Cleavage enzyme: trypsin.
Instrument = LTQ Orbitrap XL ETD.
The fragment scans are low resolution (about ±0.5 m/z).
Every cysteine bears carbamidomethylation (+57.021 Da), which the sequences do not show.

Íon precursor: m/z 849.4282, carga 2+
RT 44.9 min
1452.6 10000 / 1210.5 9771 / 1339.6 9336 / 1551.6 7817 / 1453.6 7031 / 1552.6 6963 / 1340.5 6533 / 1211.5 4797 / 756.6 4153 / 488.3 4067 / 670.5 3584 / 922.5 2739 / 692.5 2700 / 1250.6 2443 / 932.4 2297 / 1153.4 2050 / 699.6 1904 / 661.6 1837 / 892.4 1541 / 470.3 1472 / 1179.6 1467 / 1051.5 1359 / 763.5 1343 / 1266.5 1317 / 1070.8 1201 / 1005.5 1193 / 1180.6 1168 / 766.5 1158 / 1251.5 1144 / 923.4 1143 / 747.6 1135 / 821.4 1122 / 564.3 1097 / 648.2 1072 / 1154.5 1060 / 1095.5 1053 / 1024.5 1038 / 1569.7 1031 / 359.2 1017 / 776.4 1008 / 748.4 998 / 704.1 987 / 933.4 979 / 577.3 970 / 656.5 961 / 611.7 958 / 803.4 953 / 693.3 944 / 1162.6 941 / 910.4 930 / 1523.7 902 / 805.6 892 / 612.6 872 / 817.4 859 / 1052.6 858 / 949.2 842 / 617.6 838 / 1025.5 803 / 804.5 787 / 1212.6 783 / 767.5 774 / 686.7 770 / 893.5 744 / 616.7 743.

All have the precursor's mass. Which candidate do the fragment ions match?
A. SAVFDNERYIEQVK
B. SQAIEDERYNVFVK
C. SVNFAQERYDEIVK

C. Matched ions (b and y): 6 for A, 4 for B and 18 for C.

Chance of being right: 99%
Fragment ions: 359.2 [y3], 470.3 [y4-H2O], 488.3 [y4], 616.7 [y10-H2O++], 670.5 [b11++], 699.6 [y11++], 756.6 [y12++], 766.5 [y6], 776.4 [b7], 922.5 [y7], 923.4 [y7 M+1], 932.4 [b8], 933.4 [b8 M+1], 1051.5 [y8], 1052.6 [y8 M+1], 1095.5 [b9], 1162.6 [y9-NH3], 1179.6 [y9], 1180.6 [y9 M+1], 1210.5 [b10], 1211.5 [b10 M+1], 1250.6 [y10], 1251.5 [y10 M+1], 1339.6 [b11], 1340.5 [b11 M+1], 1452.6 [b12], 1453.6 [b12 M+1], 1523.7 [a13], 1551.6 [b13], 1552.6 [b13 M+1]